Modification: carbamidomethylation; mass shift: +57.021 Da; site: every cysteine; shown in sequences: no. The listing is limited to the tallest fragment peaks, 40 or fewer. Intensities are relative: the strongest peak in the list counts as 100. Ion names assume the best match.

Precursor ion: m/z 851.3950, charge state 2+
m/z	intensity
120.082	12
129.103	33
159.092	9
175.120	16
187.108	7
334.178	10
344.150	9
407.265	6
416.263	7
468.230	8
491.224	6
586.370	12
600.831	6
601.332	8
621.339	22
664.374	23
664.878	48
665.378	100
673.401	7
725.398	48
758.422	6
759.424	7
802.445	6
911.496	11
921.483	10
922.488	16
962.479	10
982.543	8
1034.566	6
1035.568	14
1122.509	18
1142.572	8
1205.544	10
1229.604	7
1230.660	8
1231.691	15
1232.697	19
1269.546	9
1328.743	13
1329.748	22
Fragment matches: y1 at 175.120 | y3 at 416.263 | y5 at 586.370 | y6 at 673.401 | y7 at 802.445 | y8 at 962.479 | y9 at 1122.509 | y10 at 1269.546 | b2 at 187.108 | b3 at 334.178 | y10-CH4SO at 1205.544 | imm F at 120.082
Match: SVFVM(ox)CCESAVQLR
Match confidence: very strong
Calculated mass: 1700.7684 Da
Precursor error: +4.1 ppm
Share of listed intensity explained: 20%
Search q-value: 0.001
Protein's organism: Arabidopsis thaliana
Observed mass: 1700.775 Da
Peptide ends: one end was not made by the enzyme
Order not shown by the fragments: S1-V2, A10-V11, Q12-L13

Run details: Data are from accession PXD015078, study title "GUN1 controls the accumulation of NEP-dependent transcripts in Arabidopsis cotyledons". In terms of species, the sample is from Arabidopsis thaliana. Experimental condition: strain: Col-0; genotype: wild type; material: seedlings (cotyledons); treatment: lincomycin; time: 6 days after sowing; extract: soluble protein fraction. Digestion: trypsin. Which instrument? Q Exactive.